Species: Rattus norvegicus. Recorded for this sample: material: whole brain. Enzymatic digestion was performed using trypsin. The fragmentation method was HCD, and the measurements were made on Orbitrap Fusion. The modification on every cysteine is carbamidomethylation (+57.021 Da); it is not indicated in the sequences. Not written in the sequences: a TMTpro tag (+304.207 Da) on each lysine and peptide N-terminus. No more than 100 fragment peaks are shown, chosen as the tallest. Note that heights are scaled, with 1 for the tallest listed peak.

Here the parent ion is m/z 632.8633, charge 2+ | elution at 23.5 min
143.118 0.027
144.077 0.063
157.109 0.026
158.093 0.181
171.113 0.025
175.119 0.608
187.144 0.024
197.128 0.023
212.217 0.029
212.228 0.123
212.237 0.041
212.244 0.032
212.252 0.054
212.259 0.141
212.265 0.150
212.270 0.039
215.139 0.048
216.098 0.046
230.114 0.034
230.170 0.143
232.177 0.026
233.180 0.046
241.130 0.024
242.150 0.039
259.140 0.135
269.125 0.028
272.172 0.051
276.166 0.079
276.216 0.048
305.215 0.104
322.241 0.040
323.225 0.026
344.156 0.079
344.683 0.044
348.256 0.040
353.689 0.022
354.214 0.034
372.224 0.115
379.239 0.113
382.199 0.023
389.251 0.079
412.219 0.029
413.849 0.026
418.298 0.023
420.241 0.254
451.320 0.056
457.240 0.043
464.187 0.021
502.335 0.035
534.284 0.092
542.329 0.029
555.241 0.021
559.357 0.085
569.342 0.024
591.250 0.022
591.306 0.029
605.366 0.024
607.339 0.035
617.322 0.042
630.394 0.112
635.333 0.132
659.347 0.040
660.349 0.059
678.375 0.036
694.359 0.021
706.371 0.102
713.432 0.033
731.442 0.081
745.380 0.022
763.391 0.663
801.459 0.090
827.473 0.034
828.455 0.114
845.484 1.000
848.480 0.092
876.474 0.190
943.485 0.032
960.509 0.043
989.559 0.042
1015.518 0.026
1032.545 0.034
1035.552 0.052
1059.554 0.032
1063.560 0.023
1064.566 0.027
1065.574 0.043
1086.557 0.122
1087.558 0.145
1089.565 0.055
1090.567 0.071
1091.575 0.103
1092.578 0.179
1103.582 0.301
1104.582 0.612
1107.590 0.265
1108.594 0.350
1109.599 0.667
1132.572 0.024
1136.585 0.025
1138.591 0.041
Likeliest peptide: DNTAGILTR
Confidence: 0.50
Competing matches: DNTAGIITR [0.50]
Mass alone cannot separate the I and L versions.
Observed mass: 1263.712 Da
Assignments, taking the likeliest candidate: 143.118 internal GI-CO | 157.109 y1-H2O | 158.093 y1-NH3 | 171.113 internal GI | 175.119 y1 | 187.144 internal LT-CO | 197.128 internal LT-H2O | 215.139 internal LT | 216.098 internal NT | 230.114 internal TAG | 242.150 internal AGI | 259.140 y2-NH3 | 276.166 y2 | 305.215 whole tag | 344.156 internal NTAG | 372.224 y3-NH3 | 389.251 y3 | 420.241 b1 | 502.335 y4 | 534.284 b2 | 542.329 y5-NH3 | 559.357 y5 | 607.339 a3 | 617.322 b3-H2O | 630.394 y6 | 635.333 b3 | 678.375 a4 | 706.371 b4 | 713.432 y7-H2O | 731.442 y7 | 745.380 b5-H2O | 763.391 b5 | 827.473 y8-H2O | 828.455 y8-NH3 | 845.484 y8 | 848.480 a6 | 876.474 b6 | 989.559 b7